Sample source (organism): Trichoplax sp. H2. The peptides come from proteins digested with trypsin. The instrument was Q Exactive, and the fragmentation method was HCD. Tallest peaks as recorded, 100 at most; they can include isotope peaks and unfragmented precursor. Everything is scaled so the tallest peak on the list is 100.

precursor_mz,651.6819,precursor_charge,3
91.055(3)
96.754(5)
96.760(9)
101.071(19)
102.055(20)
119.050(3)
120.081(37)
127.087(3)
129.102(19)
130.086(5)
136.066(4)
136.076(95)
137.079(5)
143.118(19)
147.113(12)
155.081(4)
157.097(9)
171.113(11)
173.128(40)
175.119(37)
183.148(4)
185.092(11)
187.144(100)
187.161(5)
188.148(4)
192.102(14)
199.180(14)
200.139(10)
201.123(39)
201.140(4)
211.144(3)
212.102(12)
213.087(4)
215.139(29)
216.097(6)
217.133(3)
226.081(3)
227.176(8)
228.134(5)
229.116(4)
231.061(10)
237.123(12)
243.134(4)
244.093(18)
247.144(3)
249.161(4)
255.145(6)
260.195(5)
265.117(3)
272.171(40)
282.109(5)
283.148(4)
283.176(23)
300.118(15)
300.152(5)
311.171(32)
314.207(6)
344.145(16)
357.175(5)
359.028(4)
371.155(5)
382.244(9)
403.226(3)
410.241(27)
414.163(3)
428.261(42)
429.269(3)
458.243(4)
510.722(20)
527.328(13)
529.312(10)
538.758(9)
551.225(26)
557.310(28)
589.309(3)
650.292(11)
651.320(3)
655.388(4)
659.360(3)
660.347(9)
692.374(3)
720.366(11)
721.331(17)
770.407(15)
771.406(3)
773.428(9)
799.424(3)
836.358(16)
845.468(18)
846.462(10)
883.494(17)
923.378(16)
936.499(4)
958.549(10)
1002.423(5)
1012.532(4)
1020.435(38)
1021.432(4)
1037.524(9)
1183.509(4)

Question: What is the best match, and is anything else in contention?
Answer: TVITPDSNLEIDQVGVPR
Posterior probability: 99%

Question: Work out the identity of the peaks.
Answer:
y1: 175.119
y2: 272.171
y4: 428.261
y5: 527.328
y6: 655.388
y7: 770.407
y8: 883.494
y9: 1012.532
b2: 201.123
b3: 314.207
y2-NH3: 255.145
a2: 173.128
internal PDS-H2O: 282.109
internal PDS: 300.118
internal NLE: 357.175
internal PDSN: 414.163
imm. Q: 101.071
imm. E: 102.055
y7 isotope: 771.406
Looks chimeric with: TIPGGVVFYPSDAVSC[Carbamidomethyl]ER, 3+, precursor 651.98. Ions: b2 215.139, y4 551.225, y5 650.292, y6 721.331, y7 836.358, y9 1020.435, y10 1183.509